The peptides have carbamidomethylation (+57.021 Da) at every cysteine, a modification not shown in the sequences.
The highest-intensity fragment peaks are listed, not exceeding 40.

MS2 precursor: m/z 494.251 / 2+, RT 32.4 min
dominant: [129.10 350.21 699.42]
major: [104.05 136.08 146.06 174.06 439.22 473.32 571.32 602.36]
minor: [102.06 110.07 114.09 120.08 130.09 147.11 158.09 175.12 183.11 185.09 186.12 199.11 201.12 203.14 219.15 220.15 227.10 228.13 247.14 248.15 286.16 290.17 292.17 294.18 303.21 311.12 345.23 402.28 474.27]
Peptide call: [Acetyl]-MDPEAVRK, secure
Modified residues: acetylation on the N-terminus; Elemental formula: C41H70N12O14S; Cleavages seen: 7 of 7; Protein: Phosphoacetylglucosamine mutase (PGM3, A0A9L0T763); Location: 29-36; Measured neutral mass: 986.487 Da; Order taken from the database: none
Ion assignments: 129.10 (y1-H2O) | 350.21 (y6^2) | 699.42 (y6) | 146.06 (a1) | 174.06 (b1) | 473.32 (y4) | 602.36 (y5) | 104.05 (imm M) | 147.11 (y1) | 199.11 (int(PE-CO)) | 227.10 (int(PE)) | 130.09 (y1-NH3) | 102.06 (imm E) | 303.21 (y2) | 402.28 (y3)

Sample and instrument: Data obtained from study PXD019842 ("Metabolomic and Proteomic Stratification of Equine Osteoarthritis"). organism=Equus caballus. Sample conditions: material: synovial fluid; extract: ProteoMiner depleted. Proteolytic enzyme: trypsin. Acquired on Q Exactive.